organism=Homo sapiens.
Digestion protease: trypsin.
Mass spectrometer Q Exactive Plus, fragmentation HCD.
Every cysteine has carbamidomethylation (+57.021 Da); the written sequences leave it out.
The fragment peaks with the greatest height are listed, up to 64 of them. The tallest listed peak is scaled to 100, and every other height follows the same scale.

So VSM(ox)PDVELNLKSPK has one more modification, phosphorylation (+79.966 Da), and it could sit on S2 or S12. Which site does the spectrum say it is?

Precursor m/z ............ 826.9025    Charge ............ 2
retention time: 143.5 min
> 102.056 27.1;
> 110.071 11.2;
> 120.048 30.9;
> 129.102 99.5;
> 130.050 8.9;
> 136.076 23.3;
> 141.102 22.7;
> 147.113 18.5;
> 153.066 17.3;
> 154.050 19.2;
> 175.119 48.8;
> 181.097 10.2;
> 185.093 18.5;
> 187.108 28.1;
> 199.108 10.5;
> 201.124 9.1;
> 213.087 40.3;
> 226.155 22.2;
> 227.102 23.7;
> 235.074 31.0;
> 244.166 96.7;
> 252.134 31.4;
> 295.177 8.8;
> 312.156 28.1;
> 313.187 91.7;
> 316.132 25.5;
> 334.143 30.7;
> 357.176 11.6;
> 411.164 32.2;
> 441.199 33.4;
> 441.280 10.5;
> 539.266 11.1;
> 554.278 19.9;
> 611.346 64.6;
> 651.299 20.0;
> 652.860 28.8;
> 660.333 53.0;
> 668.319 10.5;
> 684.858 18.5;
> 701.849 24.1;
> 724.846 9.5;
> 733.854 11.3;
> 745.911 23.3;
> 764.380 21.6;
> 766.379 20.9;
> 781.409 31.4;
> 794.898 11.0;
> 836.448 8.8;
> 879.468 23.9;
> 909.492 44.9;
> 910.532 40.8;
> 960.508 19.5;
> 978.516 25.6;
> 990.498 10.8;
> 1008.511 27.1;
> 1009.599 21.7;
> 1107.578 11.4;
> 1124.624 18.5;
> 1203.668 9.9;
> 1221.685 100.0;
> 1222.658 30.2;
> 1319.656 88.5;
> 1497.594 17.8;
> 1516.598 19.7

The position is S12, as in VSM(ox)PDVELNLKS(ph)PK. With the modification on S12 there is a fit to y3+ at 411.164, y11++ at 660.333 and y11+ at 1319.656; with it on S2 there is not.

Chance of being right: 99%
Matched peaks: 1221.685: y11-H3PO4+, 129.102: y1-H2O+, 244.166: y2+, 313.187: y3-H3PO4+, 1319.656: y11+, 611.346: y11-H3PO4++, 660.333: y11++, 910.532: y8-H3PO4+, 213.087: internal PD, 441.199: internal PDVE, 411.164: y3+, 235.074: internal SM(ox), 334.143: b3+, 187.108: b2+, 312.156: internal PDV, 1008.511: y8+, 102.056: imm E, 316.132: b3-H2O+, 701.849: y12-CH4SO++, 879.468: y7+, 226.155: y2-H2O+, 1009.599: y9-H3PO4+, 766.379: y6+, 554.278: internal PDVEL, 684.858: y12-H3PO4++, 185.093: internal PD-CO, 147.113: y1+, 1124.624: y10-H3PO4+, 357.176: internal ELN, 1107.578: y9+, 733.854: y12++, 794.898: precursor-CH4SO++, 990.498: y8-H2O+, 441.280: y4-H3PO4+, 724.846: y12-H2O++